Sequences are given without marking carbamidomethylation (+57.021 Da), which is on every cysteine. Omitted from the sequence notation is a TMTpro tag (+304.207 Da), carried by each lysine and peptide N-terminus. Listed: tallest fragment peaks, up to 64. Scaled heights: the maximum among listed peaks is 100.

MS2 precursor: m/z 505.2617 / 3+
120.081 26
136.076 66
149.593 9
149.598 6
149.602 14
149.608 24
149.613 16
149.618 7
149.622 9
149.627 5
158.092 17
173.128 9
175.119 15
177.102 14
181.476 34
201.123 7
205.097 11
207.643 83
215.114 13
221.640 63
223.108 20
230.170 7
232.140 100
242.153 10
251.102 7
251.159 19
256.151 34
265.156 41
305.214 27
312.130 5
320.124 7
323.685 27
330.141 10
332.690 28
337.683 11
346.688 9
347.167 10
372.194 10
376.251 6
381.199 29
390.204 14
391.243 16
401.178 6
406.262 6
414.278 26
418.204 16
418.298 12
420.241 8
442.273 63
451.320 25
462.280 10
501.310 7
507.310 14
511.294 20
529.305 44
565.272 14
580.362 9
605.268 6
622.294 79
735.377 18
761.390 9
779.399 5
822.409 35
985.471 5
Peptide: HSYSLGFADGR 0.99
Elemental formula: C61[13C]7H101N17[15N]2O20 | Precursor error: -0.9 ppm | Bond coverage: 10 of 10 | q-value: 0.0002 | Precursor neutral mass: 1512.763 Da | Residues the ladder does not order: none
Peaks accounted for: 120.081: imm. F, 136.076: imm. Y, 158.092: y1-NH3, 173.128: internal-SL-CO, 175.119: y1, 177.102: internal-GF-CO, 201.123: internal-SL, 205.097: internal-GF, 215.114: y2-NH3, 221.640: b1²⁺, 223.108: internal-SY-CO, 232.140: y2, 251.102: internal-SY, 256.151: b2-H2O²⁺, 265.156: b2²⁺, 305.214: cleaved tag, 330.141: y3-NH3, 337.683: b3-H2O²⁺, 346.688: b3²⁺, 347.167: y3, 381.199: b4-H2O²⁺, 390.204: b4²⁺, 401.178: y4-NH3, 414.278: a1, 418.204: y4, 442.273: b1, 501.310: a2, 511.294: b2-H2O, 529.305: b2, 565.272: y5, 605.268: y6-NH3, 622.294: y6, 735.377: y7, 761.390: b4-H2O, 779.399: b4, 822.409: y8, 985.471: y9

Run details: The study covers Homo sapiens and Mus musculus. Recorded for this sample: run type: fraction series; material: hippocampus; tmt channels: wild type and Crbn knockout mice (4 each); fraction: 4. Cleaved with trypsin. The mass spectrometer used was Orbitrap Eclipse, with HCD as the fragmentation method.